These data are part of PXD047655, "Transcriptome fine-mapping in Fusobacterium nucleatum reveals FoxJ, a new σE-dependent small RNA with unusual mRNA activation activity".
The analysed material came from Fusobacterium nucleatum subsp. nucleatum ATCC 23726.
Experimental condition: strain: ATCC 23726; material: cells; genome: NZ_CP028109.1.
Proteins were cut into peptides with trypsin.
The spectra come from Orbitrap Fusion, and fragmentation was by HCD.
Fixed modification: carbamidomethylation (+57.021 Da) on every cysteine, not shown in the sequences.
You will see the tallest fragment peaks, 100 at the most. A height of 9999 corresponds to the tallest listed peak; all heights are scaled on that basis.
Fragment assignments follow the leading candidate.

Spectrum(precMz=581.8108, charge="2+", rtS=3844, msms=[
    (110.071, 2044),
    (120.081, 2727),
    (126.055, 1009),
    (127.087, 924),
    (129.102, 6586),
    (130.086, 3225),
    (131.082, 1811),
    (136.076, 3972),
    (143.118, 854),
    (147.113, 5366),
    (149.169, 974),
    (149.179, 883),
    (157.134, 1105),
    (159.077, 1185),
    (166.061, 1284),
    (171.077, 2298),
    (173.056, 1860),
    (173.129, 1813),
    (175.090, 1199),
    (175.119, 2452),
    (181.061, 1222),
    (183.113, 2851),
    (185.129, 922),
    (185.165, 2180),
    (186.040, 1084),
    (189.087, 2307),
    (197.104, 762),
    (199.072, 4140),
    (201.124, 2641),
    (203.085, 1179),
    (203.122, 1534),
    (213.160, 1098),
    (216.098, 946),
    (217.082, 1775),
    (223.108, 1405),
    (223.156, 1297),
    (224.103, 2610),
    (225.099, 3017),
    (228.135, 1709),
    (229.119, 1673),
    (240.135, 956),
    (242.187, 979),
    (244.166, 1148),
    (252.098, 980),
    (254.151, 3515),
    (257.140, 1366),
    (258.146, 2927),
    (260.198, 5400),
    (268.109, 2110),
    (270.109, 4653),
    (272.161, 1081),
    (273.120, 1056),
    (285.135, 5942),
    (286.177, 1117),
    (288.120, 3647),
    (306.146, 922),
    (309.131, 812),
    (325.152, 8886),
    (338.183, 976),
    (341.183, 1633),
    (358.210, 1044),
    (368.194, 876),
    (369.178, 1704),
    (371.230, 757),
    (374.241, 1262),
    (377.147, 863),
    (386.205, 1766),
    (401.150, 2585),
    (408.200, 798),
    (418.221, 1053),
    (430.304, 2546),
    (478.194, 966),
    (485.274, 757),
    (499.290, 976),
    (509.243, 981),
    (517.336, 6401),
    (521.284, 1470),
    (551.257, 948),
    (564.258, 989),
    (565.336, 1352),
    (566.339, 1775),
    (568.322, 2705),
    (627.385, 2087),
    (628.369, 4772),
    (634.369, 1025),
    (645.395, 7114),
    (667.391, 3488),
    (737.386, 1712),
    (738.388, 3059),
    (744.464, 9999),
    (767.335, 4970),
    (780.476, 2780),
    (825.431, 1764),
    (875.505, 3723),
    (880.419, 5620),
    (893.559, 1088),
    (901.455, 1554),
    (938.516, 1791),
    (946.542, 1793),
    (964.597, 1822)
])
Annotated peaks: y1 +K = 147.113, y2 +L = 260.198, y4 +GI = 430.304, y5 +S = 517.336, y6 +Q = 645.395, y7 +V = 744.464, y8 +M = 875.505, y9 +A = 946.542, b2 +ES = 217.082, b3 +A = 288.120, y1-H2O = 129.102, y1-NH3 = 130.086, y2-H2O = 242.187, y6-H2O = 627.385, y6-NH3 = 628.369, b2-H2O = 199.072, b3-H2O = 270.109, b4-H2O = 401.150, a2 = 189.087, int SGI-H2O = 240.135, int SGI = 258.146, int QSG = 273.120, int SGIL = 371.230, int QSGI = 386.205
What it could be:
#1 ESAMVQSGILK (prob. 99%)
PTMs: none; Elemental formula: C49H87N13O17S; Bond coverage: 8 of 10; Organism: Fusobacterium nucleatum; Order not fixed by the main ion series: E1-S2, G8-I9